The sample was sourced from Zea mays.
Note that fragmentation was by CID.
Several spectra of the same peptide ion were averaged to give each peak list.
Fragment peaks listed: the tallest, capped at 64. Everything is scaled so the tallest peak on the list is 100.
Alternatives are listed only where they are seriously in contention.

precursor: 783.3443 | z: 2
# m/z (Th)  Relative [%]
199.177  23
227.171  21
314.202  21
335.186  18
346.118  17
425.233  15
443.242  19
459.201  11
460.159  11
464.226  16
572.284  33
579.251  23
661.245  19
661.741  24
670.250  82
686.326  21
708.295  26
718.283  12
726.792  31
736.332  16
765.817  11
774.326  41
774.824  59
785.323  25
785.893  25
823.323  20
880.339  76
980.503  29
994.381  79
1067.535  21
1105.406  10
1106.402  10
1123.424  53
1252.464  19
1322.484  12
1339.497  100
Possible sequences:
  LISEENGDEDESTK, probability 0.99
Elemental formula: C62H100N16O31; Calculated mass: 1564.6740 Da; Share of listed intensity explained: 88%
Peak labels:
| m/z | ion |
|---|---|
| 1339.497 | y12 |
| 670.250 | y12 2+ |
| 994.381 | y9 |
| 880.339 | y8 |
| 774.824 | precursor-NH3 2+ |
| 1123.424 | y10 |
| 774.326 | precursor-H2O 2+ |
| 572.284 | b5 |
| 726.792 | y13 2+ |
| 708.295 | y6 |
| 661.741 | y12-NH3 2+ |
| 579.251 | y5 |
| 199.177 | a2 |
| 227.171 | b2 |
| 686.326 | b6 |
| 314.202 | b3 |
| 823.323 | y7 |
| 443.242 | b4 |
| 661.245 | y12-H2O 2+ |
| 1252.464 | y11 |
| 335.186 | y3 |
| 346.118 | int SEE |
| 464.226 | y4 |
| 425.233 | b4-H2O |
| 718.283 | y13-NH3 2+ |
| 1322.484 | y12-NH3 |
| 460.159 | int SEEN |
| 459.201 | int ISEE |
| 1106.402 | y10-NH3 |
| 1105.406 | y10-H2O |